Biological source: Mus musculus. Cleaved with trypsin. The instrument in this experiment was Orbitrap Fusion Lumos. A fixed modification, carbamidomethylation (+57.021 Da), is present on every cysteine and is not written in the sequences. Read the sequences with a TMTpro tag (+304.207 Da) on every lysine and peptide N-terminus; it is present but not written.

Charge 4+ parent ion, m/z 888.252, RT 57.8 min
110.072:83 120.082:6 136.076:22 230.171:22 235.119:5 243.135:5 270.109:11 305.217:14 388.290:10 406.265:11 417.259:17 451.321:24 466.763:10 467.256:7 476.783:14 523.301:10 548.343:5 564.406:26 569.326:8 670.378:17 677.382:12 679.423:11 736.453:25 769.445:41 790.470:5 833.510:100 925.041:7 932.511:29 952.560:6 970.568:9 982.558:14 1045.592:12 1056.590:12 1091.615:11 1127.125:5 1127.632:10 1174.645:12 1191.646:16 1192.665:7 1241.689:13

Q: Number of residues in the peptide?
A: 23 residues in total.

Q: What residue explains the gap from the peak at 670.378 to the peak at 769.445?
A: Gap: 99.067 | Match: valine (V) | Residue mass: 99.068

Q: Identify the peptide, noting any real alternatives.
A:
1. TYTVYLELEKDFAAEVVHPGDLK	firm

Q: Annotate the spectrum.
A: y5 (833.510); imm(H) (110.072); b4 (769.445); b5 (932.511); y2 (564.406); y4 (736.453); y1 (451.321); imm(Y) (136.076); b3 (670.378); y5^2 (417.259); b15^2 (1191.646); tag ion (305.217); b11^2 (982.558); y6-H2O^2 (476.783); internal EKD (677.382); b7 (1174.645); b6 (1045.592); b13^2 (1091.615); b1 (406.265); internal PGD (270.109); b14^2 isotope (1127.632); y6 (970.568); b2 (569.326); b10^2 (925.041); imm(F) (120.082); y6-H2O (952.560); b14^2 (1127.125); internal HP (235.119); internal KD (548.343); internal LEKD (790.470); internal LE (243.135)

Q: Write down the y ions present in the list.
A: y1, y2, y4, y5 and y6.

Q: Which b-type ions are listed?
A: b1, b2, b3, b4, b5, b6, b7, b10, b11, b13, b14 and b15.

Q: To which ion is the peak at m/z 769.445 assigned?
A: m/z 769.445 is assigned as b4, that is, the first 4 residues (TYTV), charge 1+.

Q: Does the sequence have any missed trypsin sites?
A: Uncut after K10; total 1.